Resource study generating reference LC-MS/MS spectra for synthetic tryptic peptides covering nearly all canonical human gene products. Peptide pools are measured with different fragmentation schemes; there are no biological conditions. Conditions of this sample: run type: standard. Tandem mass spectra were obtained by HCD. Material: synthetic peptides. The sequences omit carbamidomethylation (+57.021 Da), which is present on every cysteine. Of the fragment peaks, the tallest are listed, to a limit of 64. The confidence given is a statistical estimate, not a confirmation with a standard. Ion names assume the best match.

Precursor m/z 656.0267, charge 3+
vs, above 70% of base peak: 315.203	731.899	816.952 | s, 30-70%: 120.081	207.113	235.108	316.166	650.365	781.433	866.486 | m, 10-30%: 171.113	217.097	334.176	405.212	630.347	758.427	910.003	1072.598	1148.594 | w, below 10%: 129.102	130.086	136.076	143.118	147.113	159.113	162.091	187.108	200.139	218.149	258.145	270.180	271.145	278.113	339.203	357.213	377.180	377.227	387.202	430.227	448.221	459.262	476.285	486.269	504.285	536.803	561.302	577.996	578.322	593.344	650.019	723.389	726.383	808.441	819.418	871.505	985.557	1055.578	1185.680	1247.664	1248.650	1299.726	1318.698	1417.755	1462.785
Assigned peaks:
immonium F: 120.081
y1-H2O: 129.102
y1-NH3: 130.086
immonium Y: 136.076
internal-VA-CO: 143.118
y1: 147.113
internal-SV-CO: 159.113
internal-VA: 171.113
internal-SV: 187.108
y2-H2O: 200.139
a2: 207.113
b2-H2O: 217.097
y2: 218.149
b2: 235.108
internal-SVA: 258.145
internal-VAV: 270.180
internal-YN: 278.113
y3: 315.203
b3-H2O: 316.166
b3: 334.176
internal-SVAV: 357.213
internal-VYN: 377.180
b4-H2O: 387.202
b4: 405.212
y4: 430.227
internal-AVYN: 448.221
a5: 476.285
b5-H2O: 486.269
b5: 504.285
y10 2+: 536.803
y16 3+: 577.996
y11 2+: 593.344
y6: 630.347
precursor-H2O 3+: 650.019
y12 2+: 650.365
y13-NH3 2+: 723.389
y13 2+: 731.899
y14 2+: 781.433
y15-NH3 2+: 808.441
y15 2+: 816.952
y16 2+: 866.486
y17 2+: 910.003
y9: 985.557
y10-NH3: 1055.578
y10: 1072.598
y11: 1185.680
y12: 1299.726
y13: 1462.785
Candidate sequences:
  FSVAVYNISNLKTVDPAK	confident, 99%
PTMs: none | Formula: C90H144N22O27 | Calculated monoisotopic mass: 1965.0571 Da